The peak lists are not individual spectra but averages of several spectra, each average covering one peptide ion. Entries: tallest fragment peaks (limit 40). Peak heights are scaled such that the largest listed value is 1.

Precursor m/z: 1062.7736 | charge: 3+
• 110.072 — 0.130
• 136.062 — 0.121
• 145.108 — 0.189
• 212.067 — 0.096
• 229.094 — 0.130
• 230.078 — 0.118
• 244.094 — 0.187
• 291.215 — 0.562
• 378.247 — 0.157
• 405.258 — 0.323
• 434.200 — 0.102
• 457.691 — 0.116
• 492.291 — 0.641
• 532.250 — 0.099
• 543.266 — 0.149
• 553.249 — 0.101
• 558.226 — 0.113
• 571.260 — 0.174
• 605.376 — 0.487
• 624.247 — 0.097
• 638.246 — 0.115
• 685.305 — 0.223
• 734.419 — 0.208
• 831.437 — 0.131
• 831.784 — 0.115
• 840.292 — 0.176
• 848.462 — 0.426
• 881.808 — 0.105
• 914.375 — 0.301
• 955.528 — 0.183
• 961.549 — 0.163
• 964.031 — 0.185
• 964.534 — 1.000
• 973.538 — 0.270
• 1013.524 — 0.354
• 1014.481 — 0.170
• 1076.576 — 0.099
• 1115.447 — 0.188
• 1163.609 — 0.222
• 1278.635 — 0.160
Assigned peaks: y1 291.215; y2 405.258; y3 492.291; y4 605.376; y5 734.419; y6 848.462; y7 961.549; y8 1076.576; y9 1163.609; y10 1278.635; b3 434.200; b4 571.260; b5 685.305; b7 914.375; b7^2+ 457.691; b9 1115.447; b9^2+ 558.226; b10^2+ 638.246; b13^2+ 840.292; y6-NH3 831.437; b4-H2O 553.249; b13-NH3^2+ 831.784; b14-H2O^2+ 881.808; a4 543.266; internal NN 229.094; internal ND 230.078; internal QD 244.094; Imm-H 110.072; cleaved tag 145.108
Match: (itraq4)-DSSHNNDSNC(cam)C(cam)EDTQDSDINELSNK(itraq4)
Estimated probability: 0.99
Bonds covered: 17 of 24; Order taken from the database: D1-S3, N6-D7, S8-N9, C11-D13, T14-Q15

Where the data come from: Sample: Plasmodium falciparum. Acquired with HCD fragmentation.